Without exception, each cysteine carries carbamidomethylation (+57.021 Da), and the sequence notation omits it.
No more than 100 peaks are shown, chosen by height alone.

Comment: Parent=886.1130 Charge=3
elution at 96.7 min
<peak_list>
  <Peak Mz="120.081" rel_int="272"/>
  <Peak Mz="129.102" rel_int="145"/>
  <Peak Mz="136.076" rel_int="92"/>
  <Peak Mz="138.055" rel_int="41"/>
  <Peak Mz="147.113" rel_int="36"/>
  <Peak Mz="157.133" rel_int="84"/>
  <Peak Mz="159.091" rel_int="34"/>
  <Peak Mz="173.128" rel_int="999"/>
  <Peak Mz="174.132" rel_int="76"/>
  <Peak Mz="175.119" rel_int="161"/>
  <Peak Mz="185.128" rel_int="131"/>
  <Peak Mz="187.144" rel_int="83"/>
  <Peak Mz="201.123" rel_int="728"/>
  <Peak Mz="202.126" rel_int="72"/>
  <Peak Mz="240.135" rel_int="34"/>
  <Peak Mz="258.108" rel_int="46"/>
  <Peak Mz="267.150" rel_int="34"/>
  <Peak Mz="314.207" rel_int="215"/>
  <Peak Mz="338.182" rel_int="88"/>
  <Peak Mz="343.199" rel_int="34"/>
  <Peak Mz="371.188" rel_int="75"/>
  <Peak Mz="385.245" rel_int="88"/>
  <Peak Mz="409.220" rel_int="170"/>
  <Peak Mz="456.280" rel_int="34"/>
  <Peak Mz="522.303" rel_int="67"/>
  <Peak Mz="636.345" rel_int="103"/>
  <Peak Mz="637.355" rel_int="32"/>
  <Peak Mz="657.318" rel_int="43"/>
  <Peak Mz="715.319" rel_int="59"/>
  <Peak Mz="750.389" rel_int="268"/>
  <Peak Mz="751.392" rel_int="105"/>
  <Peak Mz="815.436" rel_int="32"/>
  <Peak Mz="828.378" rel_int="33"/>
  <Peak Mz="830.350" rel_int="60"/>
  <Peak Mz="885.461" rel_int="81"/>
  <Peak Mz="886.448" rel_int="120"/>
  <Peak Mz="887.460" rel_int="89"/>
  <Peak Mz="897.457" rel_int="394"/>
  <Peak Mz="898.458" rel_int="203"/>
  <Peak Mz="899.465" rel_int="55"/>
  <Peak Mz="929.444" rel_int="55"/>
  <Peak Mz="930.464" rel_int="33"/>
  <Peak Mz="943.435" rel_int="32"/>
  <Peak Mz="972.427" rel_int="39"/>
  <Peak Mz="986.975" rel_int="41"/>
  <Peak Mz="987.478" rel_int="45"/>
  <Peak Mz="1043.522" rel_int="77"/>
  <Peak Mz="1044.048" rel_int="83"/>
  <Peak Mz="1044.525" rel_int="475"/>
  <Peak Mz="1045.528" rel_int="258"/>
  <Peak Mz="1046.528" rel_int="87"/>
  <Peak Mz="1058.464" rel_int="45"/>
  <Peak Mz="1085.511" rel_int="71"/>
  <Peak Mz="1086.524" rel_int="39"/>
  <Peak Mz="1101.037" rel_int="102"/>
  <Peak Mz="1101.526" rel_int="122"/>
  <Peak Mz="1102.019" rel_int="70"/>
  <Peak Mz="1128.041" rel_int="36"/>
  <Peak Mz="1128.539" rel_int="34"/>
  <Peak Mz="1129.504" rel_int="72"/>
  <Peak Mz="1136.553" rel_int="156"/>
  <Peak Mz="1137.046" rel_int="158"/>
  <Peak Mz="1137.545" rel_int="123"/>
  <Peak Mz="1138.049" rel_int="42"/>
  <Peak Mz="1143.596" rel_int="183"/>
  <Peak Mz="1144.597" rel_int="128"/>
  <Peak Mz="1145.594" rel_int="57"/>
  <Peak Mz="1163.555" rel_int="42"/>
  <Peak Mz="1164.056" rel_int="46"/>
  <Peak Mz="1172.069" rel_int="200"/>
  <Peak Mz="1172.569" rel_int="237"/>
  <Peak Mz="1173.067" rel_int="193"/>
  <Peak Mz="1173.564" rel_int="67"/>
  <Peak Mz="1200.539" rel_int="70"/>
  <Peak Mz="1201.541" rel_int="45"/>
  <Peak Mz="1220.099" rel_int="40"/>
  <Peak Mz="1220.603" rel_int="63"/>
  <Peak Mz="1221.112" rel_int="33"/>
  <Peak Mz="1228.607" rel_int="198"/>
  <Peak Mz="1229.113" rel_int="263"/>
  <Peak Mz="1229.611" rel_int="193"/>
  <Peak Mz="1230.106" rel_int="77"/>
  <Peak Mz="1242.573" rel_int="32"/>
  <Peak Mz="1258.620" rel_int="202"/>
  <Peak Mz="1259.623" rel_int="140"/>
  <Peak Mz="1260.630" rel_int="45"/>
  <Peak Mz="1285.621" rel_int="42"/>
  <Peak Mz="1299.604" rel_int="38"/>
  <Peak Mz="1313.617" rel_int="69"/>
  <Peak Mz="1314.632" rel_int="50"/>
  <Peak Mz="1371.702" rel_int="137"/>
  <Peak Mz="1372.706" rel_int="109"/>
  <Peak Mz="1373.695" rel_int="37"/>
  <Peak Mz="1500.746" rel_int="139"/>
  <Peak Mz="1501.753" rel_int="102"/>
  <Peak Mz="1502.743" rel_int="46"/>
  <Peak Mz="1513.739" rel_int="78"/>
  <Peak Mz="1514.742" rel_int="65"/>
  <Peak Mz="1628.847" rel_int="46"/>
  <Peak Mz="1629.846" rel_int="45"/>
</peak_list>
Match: TVIAADLDNDKELDVFFNNIAYR - 99%
Formula: C119H182N30O39 | Monoisotopic mass: 2655.3180 Da | Observed mass: 2655.317 Da | Order taken from the database: T1-V2, D8-D10
Peak assignments:
- F immonium, 120.081
- Y immonium, 136.076
- internal-IA-CO, 157.133
- a2, 173.128
- a2 M+1, 174.132
- y1, 175.119
- internal-IA, 185.128
- b2, 201.123
- b2 M+1, 202.126
- internal-AAD, 258.108
- b3, 314.207
- y2, 338.182
- b4, 385.245
- y3, 409.220
- b5, 456.280
- y4, 522.303
- y5, 636.345
- y6, 750.389
- y6 M+1, 751.392
- y7, 897.457
- y7 M+1, 898.458
- y7 M+2, 899.465
- y16++, 986.975
- y16++ M+1, 987.478
- y17++, 1043.522
- y8, 1044.525
- y8 M+1, 1045.528
- y8 M+2, 1046.528
- y18++, 1101.037
- y19-NH3++, 1128.041
- y19-NH3++ M+1, 1128.539
- y19++, 1136.553
- y19++ M+1, 1137.046
- y19++ M+2, 1137.545
- y19++ M+3, 1138.049
- y9, 1143.596
- y9 M+1, 1144.597
- y9 M+2, 1145.594
- y20-NH3++, 1163.555
- y20-NH3++ M+1, 1164.056
- y20++, 1172.069
- y20++ M+1, 1172.569
- y20++ M+2, 1173.067
- y20++ M+3, 1173.564
- y21-NH3++, 1220.099
- y21-NH3++ M+1, 1220.603
- y21-NH3++ M+2, 1221.112
- y21++, 1228.607
- y21++ M+1, 1229.113
- y21++ M+2, 1229.611
- y21++ M+3, 1230.106
- y10, 1258.620
- y10 M+1, 1259.623
- y10 M+2, 1260.630
- b12, 1285.621
- y11, 1371.702
- y11 M+1, 1372.706
- y12, 1500.746
- y12 M+1, 1501.753
- b14, 1513.739
- b14 M+1, 1514.742
- y13, 1628.847
- y13 M+1, 1629.846

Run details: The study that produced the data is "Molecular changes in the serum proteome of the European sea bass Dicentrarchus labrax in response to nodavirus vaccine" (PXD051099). Origin (species): Dicentrarchus labrax. Conditions of this sample: material: blood serum. enzyme=trypsin. Mass spectrometer: Orbitrap Exploris 480.